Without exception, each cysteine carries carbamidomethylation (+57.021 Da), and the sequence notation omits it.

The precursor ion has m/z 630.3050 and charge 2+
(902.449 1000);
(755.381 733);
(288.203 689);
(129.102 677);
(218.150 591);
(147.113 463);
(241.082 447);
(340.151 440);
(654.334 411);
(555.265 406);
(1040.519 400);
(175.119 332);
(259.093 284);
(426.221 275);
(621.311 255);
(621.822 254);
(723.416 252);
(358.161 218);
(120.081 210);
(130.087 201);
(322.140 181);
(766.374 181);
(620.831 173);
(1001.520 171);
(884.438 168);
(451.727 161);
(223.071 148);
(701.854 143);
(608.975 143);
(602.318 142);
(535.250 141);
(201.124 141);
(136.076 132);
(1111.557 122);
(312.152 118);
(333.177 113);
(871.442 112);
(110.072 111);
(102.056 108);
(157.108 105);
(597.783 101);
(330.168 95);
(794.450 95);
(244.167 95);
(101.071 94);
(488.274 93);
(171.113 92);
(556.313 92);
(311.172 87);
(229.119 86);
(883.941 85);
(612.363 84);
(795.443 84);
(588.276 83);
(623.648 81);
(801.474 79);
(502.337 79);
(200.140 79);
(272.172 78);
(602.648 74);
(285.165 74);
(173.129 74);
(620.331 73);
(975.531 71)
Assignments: 102.056 (imm. E), 110.072 (imm. H), 120.081 (imm. F), 157.108 (y1-H2O+), 173.129 (int. TV-CO), 175.119 (y1+), 201.124 (int. TV), 229.119 (int. VE), 241.082 (b2-H2O+), 259.093 (b2+), 330.168 (a3+), 340.151 (b3-H2O+), 358.161 (b3+), 426.221 (y4+), 451.727 (y8++), 555.265 (y5+), 654.334 (y6+), 755.381 (y7+), 884.438 (y8-H2O+), 902.449 (y8+), 1001.520 (y9+)
Peptide matches:
#1 (+42.01)-ESVFTVEGGHR, probability 0.99
PTMs: acetylation on the N-terminus
Monoisotopic mass: 1258.5942 Da
Explained intensity: 45%
From protein: Prohibitin-2 (PHB2, Q99623)
Position in protein: 38-48
Precursor neutral mass: 1258.595 Da
Residues the ladder does not order: E1-S2, G8-H10
Apparently also in the isolation window: RQPILDAMDAK (2+, m/z 629.33): 147.113 (y1+), 218.150 (y2+), 285.165 (b2+), 333.177 (y3+), 723.416 (b6+), 794.450 (b7+), 1040.519 (b9+), 1111.557 (b10+)

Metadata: This sample is of Homo sapiens origin. Recorded for this sample: material: cultured breast cancer cells. Proteins were digested with trypsin. Precursor fragmentation: HCD.